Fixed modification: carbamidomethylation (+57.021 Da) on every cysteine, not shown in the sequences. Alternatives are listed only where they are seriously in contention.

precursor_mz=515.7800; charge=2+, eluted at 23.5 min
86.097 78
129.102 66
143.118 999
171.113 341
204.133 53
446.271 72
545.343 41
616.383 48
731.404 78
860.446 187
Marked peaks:
- 204.13: y2 +GK
- 446.27: y4 +NK
- 545.34: y5 +V
- 616.38: y6 +A
- 731.40: y7 +D
- 860.45: y8 +E
- 171.11: b2 +GI
- 129.10: y1-H2O
- 143.12: a2
- 86.10: imm L/I
Candidates:
1) GIEDAVNKGK	confident, 99%
Molecular formula: C43H75N13O16 | Monoisotopic mass: 1029.5455 Da | Share of listed intensity explained: 100% | Bonds covered: 6 of 9 | Observed mass: 1029.545 Da

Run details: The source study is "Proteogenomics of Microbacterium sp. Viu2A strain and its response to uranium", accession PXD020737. Species sampled: Microbacterium sp. Conditions of this sample: strain: Viu2A. The enzyme used for digestion was trypsin. The spectra were recorded on Q Exactive HF.